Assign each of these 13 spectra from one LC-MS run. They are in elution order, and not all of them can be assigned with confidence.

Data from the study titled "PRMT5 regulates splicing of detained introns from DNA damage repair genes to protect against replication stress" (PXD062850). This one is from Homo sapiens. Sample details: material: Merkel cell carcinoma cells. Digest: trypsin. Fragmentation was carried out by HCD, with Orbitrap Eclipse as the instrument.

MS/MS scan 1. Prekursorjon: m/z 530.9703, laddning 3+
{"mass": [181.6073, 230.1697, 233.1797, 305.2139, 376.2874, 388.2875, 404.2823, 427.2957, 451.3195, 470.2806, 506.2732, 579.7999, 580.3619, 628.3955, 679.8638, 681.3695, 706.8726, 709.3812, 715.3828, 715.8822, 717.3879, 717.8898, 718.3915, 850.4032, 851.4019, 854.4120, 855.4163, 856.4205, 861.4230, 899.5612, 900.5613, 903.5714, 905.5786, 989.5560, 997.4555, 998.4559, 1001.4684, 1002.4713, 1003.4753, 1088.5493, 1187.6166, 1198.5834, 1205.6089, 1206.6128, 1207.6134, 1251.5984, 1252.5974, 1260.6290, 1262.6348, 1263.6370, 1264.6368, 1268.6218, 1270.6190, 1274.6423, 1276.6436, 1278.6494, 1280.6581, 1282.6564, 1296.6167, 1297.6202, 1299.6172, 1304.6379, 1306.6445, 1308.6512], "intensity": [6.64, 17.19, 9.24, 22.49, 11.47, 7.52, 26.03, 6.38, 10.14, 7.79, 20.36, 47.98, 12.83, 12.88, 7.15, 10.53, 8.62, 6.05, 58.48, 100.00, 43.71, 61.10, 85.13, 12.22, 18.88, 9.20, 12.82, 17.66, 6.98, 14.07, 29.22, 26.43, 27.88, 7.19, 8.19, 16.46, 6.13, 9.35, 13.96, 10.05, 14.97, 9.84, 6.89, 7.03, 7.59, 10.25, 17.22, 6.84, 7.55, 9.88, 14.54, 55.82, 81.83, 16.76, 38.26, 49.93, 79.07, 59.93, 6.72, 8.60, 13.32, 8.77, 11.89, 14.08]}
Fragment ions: y1 +K[TMTpro] at 451.3195; y2 +E at 580.3619; y5 +GSD[Cation:Na] at 861.4230; y8 +GAV at 1088.5493; y9 +V at 1187.6166; b1 +[TMTpro]-V at 404.2823; a1 at 376.2874; intact tag at 305.2139
Best match: [TMTpro]-VVGAVGSDEK[TMTpro] with a sodium ion in place of a proton (+21.982 Da); the site is not settled (weak)

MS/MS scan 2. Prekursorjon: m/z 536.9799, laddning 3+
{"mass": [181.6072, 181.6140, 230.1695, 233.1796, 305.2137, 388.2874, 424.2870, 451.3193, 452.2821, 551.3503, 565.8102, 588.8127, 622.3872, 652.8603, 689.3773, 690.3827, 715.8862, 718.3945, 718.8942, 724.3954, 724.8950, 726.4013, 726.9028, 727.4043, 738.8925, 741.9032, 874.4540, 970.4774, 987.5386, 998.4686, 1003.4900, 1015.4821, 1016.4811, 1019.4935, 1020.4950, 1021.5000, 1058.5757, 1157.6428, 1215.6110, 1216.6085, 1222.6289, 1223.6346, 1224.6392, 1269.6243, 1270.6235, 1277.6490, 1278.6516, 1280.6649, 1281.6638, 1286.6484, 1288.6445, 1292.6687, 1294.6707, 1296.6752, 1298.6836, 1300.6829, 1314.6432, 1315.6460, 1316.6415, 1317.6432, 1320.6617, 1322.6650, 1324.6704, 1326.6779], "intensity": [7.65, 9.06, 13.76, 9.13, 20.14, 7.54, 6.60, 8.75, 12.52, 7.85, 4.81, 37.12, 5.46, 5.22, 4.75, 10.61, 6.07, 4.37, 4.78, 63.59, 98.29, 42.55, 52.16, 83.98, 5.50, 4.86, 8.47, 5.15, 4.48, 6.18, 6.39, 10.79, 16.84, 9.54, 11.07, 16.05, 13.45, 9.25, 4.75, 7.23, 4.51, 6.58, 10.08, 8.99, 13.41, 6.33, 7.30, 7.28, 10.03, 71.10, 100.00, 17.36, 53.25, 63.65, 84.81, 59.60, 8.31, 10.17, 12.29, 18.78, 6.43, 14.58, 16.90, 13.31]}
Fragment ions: y1 +K[TMTpro] at 451.3193; y5 at 874.4540; y6 +L at 987.5386; y7 +A at 1058.5757; y8 +V at 1157.6428; b1 +[TMTpro]-F at 452.2821; b2 +V at 551.3503; b3 +A at 622.3872; a1 at 424.2870; intact tag at 305.2137
Best match: [TMTpro]-FVALASNEK[TMTpro], carrying a sodium ion in place of a proton (+21.982 Da) at an undetermined site (very weak)

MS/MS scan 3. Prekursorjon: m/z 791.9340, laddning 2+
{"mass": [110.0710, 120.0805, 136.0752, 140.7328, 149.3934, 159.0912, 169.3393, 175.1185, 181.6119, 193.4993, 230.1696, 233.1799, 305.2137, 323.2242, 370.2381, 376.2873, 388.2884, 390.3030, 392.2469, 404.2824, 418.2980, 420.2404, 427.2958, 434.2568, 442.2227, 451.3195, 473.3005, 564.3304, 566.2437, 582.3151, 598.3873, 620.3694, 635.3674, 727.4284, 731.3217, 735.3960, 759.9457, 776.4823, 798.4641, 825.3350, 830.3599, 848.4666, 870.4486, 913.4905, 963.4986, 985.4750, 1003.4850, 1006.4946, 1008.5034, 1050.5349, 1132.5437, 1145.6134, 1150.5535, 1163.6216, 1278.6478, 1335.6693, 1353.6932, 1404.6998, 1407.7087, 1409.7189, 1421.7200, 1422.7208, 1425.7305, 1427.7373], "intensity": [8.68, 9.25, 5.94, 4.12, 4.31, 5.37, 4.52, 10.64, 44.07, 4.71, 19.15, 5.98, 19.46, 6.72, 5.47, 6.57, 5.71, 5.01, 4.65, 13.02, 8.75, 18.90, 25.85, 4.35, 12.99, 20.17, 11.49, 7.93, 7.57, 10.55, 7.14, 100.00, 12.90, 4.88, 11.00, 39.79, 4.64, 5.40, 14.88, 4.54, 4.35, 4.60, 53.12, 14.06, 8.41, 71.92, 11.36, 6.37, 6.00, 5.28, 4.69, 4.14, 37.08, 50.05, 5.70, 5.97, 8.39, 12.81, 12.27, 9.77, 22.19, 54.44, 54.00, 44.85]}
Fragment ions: y1 +K[TMTpro] at 451.3195; y2 +F at 598.3873; y3 +D[Cation:Na] at 735.3960; y5 +LD at 963.4986; y6 +S at 1050.5349; y7 +L at 1163.6216; y7++ at 582.3151; b1 +[TMTpro]-D at 420.2404; b5 at 848.4666; b6 +D[Cation:Na] at 985.4750; b7 +F at 1132.5437; y7-H2O at 1145.6134; a1 at 392.2469; imm. F at 120.0805; intact tag at 305.2137
Best match: [TMTpro]-DLSLDDFK[TMTpro], carrying a sodium ion in place of a proton (+21.982 Da) at an undetermined site (strong)

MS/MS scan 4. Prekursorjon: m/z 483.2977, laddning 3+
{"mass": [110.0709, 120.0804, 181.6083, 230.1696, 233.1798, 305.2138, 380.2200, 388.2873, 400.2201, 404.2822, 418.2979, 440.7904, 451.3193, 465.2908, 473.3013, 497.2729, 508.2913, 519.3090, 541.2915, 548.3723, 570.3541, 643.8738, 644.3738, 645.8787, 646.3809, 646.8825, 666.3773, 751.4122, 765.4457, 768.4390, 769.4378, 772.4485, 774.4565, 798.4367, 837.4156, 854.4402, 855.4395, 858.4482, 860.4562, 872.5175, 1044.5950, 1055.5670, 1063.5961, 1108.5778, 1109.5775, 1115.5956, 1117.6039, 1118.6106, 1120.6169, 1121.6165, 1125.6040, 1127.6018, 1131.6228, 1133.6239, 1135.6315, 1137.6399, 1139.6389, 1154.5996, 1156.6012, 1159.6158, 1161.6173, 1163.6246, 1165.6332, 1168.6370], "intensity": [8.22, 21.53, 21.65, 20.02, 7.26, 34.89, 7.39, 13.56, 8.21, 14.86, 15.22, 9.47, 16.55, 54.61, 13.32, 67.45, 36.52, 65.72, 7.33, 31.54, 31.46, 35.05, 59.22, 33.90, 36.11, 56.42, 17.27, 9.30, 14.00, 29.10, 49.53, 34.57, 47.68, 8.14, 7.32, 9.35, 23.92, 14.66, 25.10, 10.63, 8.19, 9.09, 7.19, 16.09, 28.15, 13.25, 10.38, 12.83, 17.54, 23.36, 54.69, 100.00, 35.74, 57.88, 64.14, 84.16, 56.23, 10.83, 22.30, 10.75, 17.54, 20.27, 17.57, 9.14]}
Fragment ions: none
Best match: none found

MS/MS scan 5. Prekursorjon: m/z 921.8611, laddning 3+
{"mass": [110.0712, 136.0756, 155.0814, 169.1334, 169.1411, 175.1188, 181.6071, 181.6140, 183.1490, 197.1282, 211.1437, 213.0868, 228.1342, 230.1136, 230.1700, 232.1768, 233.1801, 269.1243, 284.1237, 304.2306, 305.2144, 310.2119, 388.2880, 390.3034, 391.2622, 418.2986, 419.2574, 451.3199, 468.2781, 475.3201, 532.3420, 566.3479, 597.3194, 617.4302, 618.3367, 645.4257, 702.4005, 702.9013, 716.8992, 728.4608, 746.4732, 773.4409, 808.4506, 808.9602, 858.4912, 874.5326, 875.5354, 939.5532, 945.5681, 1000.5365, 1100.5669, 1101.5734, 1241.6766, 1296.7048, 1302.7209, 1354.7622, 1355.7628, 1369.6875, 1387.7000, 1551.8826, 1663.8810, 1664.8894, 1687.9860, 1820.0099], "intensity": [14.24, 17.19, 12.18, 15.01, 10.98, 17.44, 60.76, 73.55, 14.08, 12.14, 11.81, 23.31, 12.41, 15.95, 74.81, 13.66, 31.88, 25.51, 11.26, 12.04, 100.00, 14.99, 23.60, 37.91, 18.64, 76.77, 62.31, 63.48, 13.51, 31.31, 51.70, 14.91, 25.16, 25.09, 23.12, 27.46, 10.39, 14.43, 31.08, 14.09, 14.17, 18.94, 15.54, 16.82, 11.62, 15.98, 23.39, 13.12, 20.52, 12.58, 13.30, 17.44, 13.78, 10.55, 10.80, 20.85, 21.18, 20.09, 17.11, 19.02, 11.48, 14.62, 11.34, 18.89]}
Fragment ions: none
Best match: not identified

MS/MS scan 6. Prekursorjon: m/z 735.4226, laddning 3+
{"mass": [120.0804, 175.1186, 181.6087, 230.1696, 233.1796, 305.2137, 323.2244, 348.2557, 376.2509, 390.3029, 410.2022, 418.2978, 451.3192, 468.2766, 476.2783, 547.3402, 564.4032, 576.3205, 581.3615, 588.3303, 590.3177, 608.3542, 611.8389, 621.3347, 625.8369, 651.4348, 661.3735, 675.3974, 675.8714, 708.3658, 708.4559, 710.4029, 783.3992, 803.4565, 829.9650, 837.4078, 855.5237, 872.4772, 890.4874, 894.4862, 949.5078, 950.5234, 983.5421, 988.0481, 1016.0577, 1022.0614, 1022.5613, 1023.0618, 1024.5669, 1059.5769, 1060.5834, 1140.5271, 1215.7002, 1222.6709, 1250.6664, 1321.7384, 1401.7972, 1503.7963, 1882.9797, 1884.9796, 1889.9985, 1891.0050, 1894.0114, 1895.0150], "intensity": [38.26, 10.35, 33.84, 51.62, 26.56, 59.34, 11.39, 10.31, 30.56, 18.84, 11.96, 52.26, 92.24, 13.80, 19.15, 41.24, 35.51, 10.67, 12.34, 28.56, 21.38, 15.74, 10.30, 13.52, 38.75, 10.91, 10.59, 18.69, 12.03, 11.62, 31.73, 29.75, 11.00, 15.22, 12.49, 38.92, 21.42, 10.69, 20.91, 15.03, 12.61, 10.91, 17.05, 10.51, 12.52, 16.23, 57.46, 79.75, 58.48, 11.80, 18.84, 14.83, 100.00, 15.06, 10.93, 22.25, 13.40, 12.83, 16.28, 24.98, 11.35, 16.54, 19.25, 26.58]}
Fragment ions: none
Best match: not identified

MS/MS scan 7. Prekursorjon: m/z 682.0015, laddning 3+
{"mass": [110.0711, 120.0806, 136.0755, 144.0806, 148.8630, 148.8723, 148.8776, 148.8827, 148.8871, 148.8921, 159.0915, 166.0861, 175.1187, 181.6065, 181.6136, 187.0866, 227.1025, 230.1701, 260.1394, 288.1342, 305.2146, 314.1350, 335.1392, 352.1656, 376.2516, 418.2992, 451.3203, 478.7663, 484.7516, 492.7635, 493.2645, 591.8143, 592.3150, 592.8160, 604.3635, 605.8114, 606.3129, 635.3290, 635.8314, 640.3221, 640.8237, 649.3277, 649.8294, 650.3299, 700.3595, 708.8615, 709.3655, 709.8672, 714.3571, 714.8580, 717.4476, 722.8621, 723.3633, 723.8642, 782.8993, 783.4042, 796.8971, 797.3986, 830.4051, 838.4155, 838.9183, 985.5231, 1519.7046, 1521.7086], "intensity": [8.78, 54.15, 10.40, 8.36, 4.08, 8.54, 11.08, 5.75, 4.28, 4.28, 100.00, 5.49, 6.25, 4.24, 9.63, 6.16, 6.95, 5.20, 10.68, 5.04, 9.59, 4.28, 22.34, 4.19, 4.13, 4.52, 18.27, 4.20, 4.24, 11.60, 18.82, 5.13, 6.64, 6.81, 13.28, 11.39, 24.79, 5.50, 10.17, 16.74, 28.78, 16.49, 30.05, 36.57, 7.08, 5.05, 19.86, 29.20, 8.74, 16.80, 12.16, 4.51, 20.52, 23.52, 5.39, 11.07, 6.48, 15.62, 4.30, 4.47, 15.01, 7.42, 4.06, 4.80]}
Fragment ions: y1 +F at 166.0861; y2 +W at 352.1656; b5++ at 492.7635; b7++ +PE at 605.8114; b8++ +S at 649.3277; b9++ +F at 722.8621; b8-H2O++ at 640.3221; int(PES) at 314.1350; imm. H at 110.0711; imm. F at 120.0806; imm. W at 159.0915; intact tag at 305.2146
Best match: [TMTpro]-RQHEEPESFFTWF (moderate)

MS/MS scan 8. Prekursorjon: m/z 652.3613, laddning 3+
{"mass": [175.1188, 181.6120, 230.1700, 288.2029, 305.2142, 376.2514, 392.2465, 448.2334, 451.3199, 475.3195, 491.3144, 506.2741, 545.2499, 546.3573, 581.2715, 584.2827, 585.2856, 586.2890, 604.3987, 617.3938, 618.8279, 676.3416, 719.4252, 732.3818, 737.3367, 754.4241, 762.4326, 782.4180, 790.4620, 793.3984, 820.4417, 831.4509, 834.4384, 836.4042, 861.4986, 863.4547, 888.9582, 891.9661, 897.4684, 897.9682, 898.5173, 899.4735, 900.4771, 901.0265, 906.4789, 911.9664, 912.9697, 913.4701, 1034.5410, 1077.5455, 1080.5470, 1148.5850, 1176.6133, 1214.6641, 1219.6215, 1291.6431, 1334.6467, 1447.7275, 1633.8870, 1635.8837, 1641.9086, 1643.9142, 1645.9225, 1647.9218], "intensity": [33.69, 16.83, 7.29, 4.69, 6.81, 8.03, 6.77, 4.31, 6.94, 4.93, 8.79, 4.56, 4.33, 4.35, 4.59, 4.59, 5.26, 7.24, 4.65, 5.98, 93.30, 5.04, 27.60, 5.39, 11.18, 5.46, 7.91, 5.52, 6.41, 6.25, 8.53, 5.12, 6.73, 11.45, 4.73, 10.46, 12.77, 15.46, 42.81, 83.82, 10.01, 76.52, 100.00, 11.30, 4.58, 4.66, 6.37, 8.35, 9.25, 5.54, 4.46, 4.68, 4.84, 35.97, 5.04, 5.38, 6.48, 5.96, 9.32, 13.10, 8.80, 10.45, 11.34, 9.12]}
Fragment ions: none
Best match: unidentified

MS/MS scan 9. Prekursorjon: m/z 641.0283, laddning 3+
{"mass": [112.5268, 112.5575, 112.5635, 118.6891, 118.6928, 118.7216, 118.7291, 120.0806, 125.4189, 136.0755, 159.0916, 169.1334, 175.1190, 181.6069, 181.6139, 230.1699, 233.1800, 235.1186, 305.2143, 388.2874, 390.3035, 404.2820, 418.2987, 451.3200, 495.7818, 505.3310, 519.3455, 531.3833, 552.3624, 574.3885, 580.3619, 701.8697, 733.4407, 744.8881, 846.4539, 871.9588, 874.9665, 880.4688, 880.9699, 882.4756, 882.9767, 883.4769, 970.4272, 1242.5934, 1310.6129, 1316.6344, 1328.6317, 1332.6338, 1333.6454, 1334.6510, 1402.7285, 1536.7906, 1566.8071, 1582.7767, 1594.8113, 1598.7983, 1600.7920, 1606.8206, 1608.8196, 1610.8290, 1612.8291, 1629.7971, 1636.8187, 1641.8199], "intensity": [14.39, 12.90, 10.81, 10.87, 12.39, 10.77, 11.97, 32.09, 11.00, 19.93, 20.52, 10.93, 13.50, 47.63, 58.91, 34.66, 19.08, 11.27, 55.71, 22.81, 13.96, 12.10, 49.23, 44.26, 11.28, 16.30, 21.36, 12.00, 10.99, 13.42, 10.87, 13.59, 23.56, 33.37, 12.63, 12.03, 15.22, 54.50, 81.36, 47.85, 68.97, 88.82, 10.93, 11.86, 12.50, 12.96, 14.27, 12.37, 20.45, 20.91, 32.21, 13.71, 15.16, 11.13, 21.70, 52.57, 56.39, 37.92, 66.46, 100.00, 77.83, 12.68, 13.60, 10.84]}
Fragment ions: y1 +K[TMTpro] at 451.3200; y2 +E at 580.3619; y8 at 1402.7285; y8++ at 701.8697; b1 +[TMTpro]-L at 418.2987; b2 +T at 519.3455; a1 at 390.3035; imm. F at 120.0806; imm. W at 159.0916; intact tag at 305.2143
Best match: [TMTpro]-LTPWEQFLEK[TMTpro] with a sodium ion in place of a proton (+21.982 Da) (unlocalised) (very weak)

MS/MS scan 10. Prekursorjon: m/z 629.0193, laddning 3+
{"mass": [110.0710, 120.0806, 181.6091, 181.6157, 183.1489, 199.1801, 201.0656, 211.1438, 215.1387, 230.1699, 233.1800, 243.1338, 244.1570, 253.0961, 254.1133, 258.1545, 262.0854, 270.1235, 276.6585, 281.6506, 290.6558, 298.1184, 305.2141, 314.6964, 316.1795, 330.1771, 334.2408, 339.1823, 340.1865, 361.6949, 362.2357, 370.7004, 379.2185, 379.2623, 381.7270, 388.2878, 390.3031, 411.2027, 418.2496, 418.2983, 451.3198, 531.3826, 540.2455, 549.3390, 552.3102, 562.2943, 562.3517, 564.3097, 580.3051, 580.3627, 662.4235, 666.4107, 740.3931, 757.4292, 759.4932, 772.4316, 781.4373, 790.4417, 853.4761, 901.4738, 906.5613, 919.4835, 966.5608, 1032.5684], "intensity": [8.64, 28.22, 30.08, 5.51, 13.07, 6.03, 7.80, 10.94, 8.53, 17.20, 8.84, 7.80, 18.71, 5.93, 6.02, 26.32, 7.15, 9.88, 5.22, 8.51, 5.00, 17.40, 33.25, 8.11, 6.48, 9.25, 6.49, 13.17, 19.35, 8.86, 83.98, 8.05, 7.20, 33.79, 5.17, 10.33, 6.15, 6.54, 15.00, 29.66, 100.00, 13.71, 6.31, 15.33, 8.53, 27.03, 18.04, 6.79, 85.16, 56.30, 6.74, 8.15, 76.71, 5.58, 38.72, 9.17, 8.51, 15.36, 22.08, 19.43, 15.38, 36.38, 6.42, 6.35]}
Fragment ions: y1 +K[TMTpro] at 451.3198; y2 +E at 580.3627; y3 +C[Carbamidomethyl] at 740.3931; y3++ at 370.7004; y4 +L at 853.4761; y5 +L at 966.5608; b1 +[TMTpro]-G at 362.2357; b2 +W[Dioxidation] at 580.3051; b4 +PL at 790.4417; b5 +E at 919.4835; b6 +L at 1032.5684; y2-H2O at 562.3517; y3-H2O++ at 361.6949; b2-H2O at 562.2943; b4-H2O at 772.4316; b5-H2O at 901.4738; a1 at 334.2408; a2 at 552.3102; int(PL-CO) at 183.1489; int(PL) at 211.1438; int(LE-CO) at 215.1387; int(LE) at 243.1338; int(PLE) at 340.1865; intact tag at 305.2141
Best match: [TMTpro]-GW[Dioxidation]PLELLC[Carbamidomethyl]EK[TMTpro] (weak); or [TMTpro]-GW[Dioxidation]PLELIC[Carbamidomethyl]EK[TMTpro] (very weak)

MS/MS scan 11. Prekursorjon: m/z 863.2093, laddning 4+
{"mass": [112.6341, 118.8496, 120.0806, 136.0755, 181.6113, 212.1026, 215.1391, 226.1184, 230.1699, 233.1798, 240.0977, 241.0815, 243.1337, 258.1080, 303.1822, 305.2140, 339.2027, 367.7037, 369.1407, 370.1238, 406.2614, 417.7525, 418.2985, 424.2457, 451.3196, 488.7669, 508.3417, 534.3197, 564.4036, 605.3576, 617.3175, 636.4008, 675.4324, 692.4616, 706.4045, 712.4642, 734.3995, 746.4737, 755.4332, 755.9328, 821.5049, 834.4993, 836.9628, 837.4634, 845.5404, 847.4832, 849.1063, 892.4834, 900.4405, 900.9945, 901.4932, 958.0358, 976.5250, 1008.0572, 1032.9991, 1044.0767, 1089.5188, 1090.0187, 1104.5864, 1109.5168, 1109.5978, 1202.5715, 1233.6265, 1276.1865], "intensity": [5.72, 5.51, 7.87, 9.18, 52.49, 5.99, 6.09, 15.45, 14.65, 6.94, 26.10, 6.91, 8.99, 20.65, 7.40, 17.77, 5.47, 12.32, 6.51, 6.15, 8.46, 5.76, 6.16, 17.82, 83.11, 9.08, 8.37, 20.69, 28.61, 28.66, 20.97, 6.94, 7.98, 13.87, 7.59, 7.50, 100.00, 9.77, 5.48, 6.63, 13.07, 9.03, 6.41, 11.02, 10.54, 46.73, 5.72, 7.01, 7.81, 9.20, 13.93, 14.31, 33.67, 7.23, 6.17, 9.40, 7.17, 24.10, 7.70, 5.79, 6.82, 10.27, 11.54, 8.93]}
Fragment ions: y1 +K[TMTpro] at 451.3196; y2 +L at 564.4036; y3 +Q at 692.4616; y10++ at 755.4332; y11++ +Y at 836.9628; y12++ +Q at 900.9945; y14++ +TL at 1008.0572; b1 +[TMTpro]-T at 406.2614; b2 +Q at 534.3197; b3 +A at 605.3576; b4 +E at 734.3995; b5 +I at 847.4832; b6 +E at 976.5250; b7 +Q at 1104.5864; b8 +E at 1233.6265; y3-NH3 at 675.4324; y12-NH3++ at 892.4834; a4 at 706.4045; int(NP) at 212.1026; int(TL) at 215.1391; int(PQ) at 226.1184; int(EQ-H2O) at 240.0977; int(EI) at 243.1337; int(EQ) at 258.1080; int(PQL) at 339.2027; imm. Y at 136.0755; intact tag at 305.2140; y10++ isotope at 755.9328; y11++ isotope at 837.4634; y12++ isotope at 901.4932
Best match: [TMTpro]-TQAEIEQEMATLQYTNPQLLEQLK[TMTpro] + a sodium ion in place of a proton (+21.982 Da) (site open) (strong)

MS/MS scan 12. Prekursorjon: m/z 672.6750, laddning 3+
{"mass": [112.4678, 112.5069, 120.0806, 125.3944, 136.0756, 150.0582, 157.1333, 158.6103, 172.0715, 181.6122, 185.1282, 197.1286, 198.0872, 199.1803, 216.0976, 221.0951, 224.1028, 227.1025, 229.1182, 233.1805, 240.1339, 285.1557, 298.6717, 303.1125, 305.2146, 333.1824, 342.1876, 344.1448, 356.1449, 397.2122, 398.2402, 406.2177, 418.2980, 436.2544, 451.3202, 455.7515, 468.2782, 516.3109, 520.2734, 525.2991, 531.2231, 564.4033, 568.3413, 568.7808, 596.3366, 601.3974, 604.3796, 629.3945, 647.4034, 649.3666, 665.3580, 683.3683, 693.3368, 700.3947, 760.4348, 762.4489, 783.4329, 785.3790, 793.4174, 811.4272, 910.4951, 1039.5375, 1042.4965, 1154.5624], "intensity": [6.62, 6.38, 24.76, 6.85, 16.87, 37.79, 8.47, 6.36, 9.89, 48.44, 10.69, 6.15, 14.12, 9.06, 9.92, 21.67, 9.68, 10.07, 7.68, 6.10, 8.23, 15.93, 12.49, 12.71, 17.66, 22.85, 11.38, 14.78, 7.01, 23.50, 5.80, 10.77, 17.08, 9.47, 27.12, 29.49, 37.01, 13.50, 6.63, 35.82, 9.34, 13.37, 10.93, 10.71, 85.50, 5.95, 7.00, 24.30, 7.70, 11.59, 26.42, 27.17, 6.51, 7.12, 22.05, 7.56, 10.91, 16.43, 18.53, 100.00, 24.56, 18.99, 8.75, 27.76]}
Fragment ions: y1 +M at 150.0582; y2 +A at 221.0951; b1 +[TMTpro]-Y at 468.2782; b2 +G at 525.2991; b3 +A at 596.3366; b4 +S at 683.3683; b5 +Q at 811.4272; b6 +V at 910.4951; b7 +E at 1039.5375; b8 +D at 1154.5624; b4-H2O at 665.3580; b5-H2O at 793.4174; a3 at 568.3413; a5 at 783.4329; int(LA-CO) at 157.1333; int(GN) at 172.0715; int(LA) at 185.1282; int(SQ-H2O) at 198.0872; int(SQ) at 216.0976; int(VE) at 229.1182; int(GNI) at 285.1557; int(MGN) at 303.1125; int(VED) at 344.1448; int(GNII) at 398.2402; imm. Y at 136.0756; intact tag at 305.2146
Best match: [TMTpro]-YGASQVEDMGNIILAM (very strong)
Error: +0.2 ppm; Order not fixed by the main ion series: M9-L14

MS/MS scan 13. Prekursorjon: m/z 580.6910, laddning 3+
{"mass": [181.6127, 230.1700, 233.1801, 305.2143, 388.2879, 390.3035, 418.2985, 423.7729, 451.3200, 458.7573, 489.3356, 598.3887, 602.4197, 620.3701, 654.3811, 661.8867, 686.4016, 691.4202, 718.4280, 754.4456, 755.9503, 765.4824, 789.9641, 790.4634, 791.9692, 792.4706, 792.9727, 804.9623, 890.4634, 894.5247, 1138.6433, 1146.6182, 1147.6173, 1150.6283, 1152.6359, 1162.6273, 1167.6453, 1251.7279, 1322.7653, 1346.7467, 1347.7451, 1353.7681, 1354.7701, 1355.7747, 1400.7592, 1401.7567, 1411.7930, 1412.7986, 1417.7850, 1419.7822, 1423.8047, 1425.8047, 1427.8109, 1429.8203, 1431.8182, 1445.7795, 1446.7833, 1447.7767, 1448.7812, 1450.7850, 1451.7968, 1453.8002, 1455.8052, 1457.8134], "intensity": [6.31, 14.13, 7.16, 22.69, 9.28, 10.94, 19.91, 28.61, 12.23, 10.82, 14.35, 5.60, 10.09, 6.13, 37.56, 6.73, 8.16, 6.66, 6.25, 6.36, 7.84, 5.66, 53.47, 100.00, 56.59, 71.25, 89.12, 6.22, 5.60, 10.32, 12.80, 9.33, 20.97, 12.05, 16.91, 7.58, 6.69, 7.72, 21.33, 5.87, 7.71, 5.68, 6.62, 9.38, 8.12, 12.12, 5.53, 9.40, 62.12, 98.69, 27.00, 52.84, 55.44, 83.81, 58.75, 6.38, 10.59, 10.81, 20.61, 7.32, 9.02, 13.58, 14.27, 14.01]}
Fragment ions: none
Best match: unknown